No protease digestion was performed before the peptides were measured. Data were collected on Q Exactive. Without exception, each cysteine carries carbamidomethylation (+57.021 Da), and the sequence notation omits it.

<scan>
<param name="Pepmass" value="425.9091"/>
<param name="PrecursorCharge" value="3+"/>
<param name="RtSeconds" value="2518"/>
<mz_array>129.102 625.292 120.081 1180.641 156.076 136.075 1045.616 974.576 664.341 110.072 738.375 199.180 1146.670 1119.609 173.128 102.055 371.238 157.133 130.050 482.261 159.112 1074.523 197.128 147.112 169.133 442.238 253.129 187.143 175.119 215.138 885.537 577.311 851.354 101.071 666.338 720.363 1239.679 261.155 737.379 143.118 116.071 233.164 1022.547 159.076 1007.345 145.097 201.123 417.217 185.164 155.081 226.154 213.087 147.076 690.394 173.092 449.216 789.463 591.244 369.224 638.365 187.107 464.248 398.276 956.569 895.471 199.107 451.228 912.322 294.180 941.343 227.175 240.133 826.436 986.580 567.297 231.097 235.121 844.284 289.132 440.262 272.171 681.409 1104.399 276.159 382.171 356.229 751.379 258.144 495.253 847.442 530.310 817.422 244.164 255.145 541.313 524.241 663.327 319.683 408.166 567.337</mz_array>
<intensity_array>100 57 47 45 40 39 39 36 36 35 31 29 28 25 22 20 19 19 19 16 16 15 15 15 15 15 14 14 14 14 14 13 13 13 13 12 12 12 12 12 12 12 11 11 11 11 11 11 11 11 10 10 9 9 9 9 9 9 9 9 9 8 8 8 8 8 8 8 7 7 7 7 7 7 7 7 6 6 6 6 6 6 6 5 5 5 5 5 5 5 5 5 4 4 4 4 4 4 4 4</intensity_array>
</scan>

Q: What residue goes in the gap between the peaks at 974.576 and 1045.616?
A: The spacing comes out at 71.040. That corresponds to alanine (A), residue mass 71.037.

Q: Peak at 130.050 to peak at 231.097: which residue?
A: The interval measures 101.047 and matches threonine (T), residue mass 101.048.

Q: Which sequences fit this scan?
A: (ac)-STAGKVIKCKAA, probability 0.99

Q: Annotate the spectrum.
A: y3++ = 145.097; y4 = 449.216; y5 = 577.311; y6 = 690.394; y7 = 789.463; y9 = 974.576; y10 = 1045.616; y11 = 1146.670; b1 = 130.050; b2 = 231.097; b2-H2O = 213.087; b5-H2O++ = 235.121; a1 = 102.055

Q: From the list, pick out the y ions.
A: y3, y4, y5, y6, y7, y9, y10 and y11.

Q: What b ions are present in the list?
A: b1 and b2.

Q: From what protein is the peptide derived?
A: Alcohol dehydrogenase 1 (Adh1, P00329), residues 2 to 13.